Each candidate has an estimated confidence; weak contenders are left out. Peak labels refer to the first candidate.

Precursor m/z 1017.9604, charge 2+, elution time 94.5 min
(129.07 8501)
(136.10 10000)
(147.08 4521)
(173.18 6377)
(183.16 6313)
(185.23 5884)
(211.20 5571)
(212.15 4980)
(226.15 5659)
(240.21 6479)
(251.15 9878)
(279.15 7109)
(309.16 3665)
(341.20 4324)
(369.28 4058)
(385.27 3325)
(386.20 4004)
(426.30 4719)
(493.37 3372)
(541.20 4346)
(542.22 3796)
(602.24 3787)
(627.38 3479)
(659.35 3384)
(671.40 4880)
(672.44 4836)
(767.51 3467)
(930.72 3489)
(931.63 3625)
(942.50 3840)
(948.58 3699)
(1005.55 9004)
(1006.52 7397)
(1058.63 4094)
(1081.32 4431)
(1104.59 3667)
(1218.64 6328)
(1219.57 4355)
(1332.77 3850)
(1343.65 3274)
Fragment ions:
147.08	y1 +K
948.58	y8
1005.55	y9 +G
1104.59	y10 +V
1218.64	y11 +N
279.15	b2 +DY
426.30	b3 +F
541.20	b4 +D
129.07	y1-H2O
251.15	a2
136.10	imm. Y
1219.57	y11 13C
Likeliest peptide: DYFDYINVGSWDNGELK (very strong)
Modified residues: none; Error: +2.7 ppm; Bonds covered: 8 of 16; Measured neutral mass: 2033.906 Da

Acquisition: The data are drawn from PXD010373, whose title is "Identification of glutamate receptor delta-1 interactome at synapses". Source organism: Mus musculus. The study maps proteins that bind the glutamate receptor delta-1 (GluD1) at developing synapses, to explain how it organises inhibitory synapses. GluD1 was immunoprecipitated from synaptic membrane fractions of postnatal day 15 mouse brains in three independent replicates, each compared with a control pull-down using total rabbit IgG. Sample conditions: strain: Swiss; material: brain synaptic membrane fraction; time: postnatal day 15; extract: immunoprecipitation, on-bead tryptic digest. The proteins were cleaved with trypsin. The mass spectrometer used was Orbitrap Fusion Lumos, with HCD as the fragmentation method. Fragments were measured at unit resolution, so match them within 0.5 m/z.